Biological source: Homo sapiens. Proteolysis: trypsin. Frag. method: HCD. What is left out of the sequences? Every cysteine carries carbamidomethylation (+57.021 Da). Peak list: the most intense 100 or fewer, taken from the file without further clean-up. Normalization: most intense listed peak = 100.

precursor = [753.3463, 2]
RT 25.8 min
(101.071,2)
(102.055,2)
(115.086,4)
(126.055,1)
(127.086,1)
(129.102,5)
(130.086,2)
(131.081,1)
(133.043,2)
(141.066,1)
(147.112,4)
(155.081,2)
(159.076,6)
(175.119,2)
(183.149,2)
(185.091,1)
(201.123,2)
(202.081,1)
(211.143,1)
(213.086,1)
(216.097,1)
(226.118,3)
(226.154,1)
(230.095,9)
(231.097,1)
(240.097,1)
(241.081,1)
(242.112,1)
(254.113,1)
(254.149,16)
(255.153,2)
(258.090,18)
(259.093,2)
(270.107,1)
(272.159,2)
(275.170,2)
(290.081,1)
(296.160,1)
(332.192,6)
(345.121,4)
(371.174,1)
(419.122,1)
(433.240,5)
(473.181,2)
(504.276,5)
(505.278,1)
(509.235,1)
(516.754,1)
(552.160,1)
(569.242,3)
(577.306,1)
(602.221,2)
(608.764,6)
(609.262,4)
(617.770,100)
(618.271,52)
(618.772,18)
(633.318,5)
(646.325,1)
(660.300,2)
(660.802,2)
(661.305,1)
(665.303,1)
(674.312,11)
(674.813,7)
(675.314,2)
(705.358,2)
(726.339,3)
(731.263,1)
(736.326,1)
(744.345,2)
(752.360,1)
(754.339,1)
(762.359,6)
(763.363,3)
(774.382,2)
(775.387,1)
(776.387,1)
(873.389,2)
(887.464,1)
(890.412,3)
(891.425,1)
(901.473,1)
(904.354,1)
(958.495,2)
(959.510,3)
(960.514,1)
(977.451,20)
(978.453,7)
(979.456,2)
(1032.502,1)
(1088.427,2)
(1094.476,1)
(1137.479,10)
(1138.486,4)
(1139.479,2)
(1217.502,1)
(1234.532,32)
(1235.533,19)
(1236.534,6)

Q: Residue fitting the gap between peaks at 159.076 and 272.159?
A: Peak-to-peak difference 113.083; matches leucine or isoleucine (L/I), residue mass 113.084.

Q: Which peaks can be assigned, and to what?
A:
imm. Q 101.071
imm. E 102.055
y1-H2O 129.102
y1-NH3 130.086
a2 131.081
imm. C(cam) 133.043
b2-H2O 141.066
y1 147.112
b2 159.076
int LP-CO 183.149
y2-NH3 201.123
int LP 211.143
int SQ 216.097
int PC-CO 230.095
int EE-CO 231.097
int EE-H2O 241.081
b3-H2O 254.149
b3-H2O isotope 255.153
int PC 258.090
int EE 259.093
b3 272.159
y3 275.170
y4 332.192
int PCS 345.121
int LPC 371.174
y5 433.240
int PCSQ 473.181
y6 504.276
y6 isotope 505.278
y11²⁺ 569.242
int PCSQE 602.221
y12-H2O²⁺ 608.764
y12-H2O²⁺ isotope 609.262
y12²⁺ 617.770
y12²⁺ isotope 618.271
y12²⁺ 2nd isotope 618.772
y7 633.318
y13-H2O²⁺ 665.303
y13²⁺ 674.312
y13²⁺ isotope 674.813
y13²⁺ 2nd isotope 675.314
int PCSQEE 731.263
y8 762.359
y8 isotope 763.363
y9 890.412
y10 977.451
y10 isotope 978.453
y10 2nd isotope 979.456
y11 1137.479
y11 isotope 1138.486
y11 2nd isotope 1139.479
y12-NH3 1217.502
y12 1234.532
y12 isotope 1235.533
y12 2nd isotope 1236.534

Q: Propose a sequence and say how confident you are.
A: ASLPCSQEEATGGAK (prob. 99%)

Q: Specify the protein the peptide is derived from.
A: Serine/threonine-protein kinase haspin (HASPIN, Q8TF76), residues 215 to 229.

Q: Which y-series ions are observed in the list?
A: y1, y3, y4, y5, y6, y7, y8, y9, y10, y11, y12 and y13.

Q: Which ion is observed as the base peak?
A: That peak, m/z 617.770, is y12²⁺: the last 12 residues (PCSQEEATGGAK), charge 2+.

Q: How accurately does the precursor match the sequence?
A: Referenced to the computed m/z of 753.3487, the error is -3.1 ppm.